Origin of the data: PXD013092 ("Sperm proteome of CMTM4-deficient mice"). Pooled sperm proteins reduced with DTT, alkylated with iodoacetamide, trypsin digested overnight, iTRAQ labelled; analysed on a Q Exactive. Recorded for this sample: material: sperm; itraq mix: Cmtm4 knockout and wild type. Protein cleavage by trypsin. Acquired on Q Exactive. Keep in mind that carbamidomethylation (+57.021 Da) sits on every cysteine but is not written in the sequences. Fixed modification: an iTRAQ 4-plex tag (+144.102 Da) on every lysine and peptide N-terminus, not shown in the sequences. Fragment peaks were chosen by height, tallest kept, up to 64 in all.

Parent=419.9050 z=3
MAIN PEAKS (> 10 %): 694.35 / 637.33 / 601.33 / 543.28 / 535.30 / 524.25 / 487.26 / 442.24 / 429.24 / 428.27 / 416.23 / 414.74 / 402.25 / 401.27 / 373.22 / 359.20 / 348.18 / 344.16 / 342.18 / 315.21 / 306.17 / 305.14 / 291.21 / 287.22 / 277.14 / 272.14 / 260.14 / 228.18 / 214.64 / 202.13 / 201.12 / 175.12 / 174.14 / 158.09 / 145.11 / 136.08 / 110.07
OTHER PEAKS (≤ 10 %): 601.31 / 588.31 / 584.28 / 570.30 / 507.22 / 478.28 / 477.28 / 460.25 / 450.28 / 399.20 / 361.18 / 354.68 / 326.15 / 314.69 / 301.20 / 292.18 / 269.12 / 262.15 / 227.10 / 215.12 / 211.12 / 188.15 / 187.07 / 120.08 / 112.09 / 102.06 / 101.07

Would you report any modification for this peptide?
The answer is no.

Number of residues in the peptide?
10 residues in total.

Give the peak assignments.
175.12 y1 +R; 601.33 y5; 414.74 y7²⁺ +AR; 202.13 b1 +G; 315.21 b2 +L; 442.24 b7²⁺; 158.09 y1-NH3; 174.14 a1; 287.22 a2; 402.25 a3; 102.06 E immonium; 112.09 R-NH3 immonium; 145.11 whole tag

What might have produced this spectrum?
GLDARPEVTR [0.98]

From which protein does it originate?
Cadherin-1 (Cdh1, P09803), residues 777 to 786.

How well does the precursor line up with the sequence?
Taking 419.9059 as the calculated m/z, the error equals -2.2 ppm.